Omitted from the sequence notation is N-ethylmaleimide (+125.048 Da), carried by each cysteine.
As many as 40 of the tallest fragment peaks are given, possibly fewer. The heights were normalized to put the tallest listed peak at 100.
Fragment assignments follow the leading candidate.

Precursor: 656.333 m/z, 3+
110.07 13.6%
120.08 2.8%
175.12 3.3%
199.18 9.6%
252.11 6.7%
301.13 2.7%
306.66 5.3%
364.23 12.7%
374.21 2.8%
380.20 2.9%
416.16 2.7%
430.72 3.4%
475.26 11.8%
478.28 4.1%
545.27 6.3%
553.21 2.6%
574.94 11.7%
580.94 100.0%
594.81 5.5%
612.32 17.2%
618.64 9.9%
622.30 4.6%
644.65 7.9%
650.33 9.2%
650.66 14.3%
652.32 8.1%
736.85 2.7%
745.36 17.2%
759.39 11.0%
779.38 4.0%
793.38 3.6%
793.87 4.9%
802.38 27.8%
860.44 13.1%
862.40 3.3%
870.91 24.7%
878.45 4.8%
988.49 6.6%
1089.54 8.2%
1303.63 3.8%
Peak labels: y_1 +R = 175.12, y_3 +QA = 374.21, y_4 +T = 475.26, y_5 +H = 612.32, y_5++ = 306.66, y_6 +F = 759.39, y_6++ = 380.20, y_7 +T = 860.44, y_7++ = 430.72, y_8 +Q = 988.49, y_9 +T = 1089.54, y_9++ = 545.27, y_10++ +V = 594.81, y_11 +D = 1303.63, y_11++ = 652.32, y_12++ +W = 745.36, y_13++ +N = 802.38, y_14++ +H = 870.91, y_14+++ = 580.94, y_15+++ +I = 618.64, b_3 +LIH = 364.23, b_4 +N = 478.28, b_6 +WD = 779.38, b_7 +V = 878.45, y_12-NH3++ = 736.85, y_13-H2O++ = 793.38, y_13-NH3++ = 793.87, y_14-NH3++ = 862.40, a_2 = 199.18, precursor-H2O+++ = 650.33, precursor-NH3+++ = 650.66, int(HN) = 252.11, int(NW) = 301.13, int(NWD) = 416.16, int(HNWD) = 553.21, imm. H = 110.07, imm. F = 120.08
Matches:
1) LIHNWDVTQTFHTQAR, 99%
Modifications: none | Intensity explained: 94% | Residues whose order the peaks leave open: Q14-A15

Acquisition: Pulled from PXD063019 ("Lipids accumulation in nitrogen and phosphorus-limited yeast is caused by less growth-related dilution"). Organisms in this study: Yarrowia lipolytica and Rhodotorula toruloides. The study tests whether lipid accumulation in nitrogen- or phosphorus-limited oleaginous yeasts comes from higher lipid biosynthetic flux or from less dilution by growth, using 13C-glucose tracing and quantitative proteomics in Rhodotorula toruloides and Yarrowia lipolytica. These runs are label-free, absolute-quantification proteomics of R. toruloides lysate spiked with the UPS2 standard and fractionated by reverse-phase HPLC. Conditions of this sample: strain: IFO0880; material: cells; method: label-free data-dependent acquisition, Orbitrap Fusion Lumos. The proteins underwent trypsin digestion. The peptide ions were fragmented by HCD.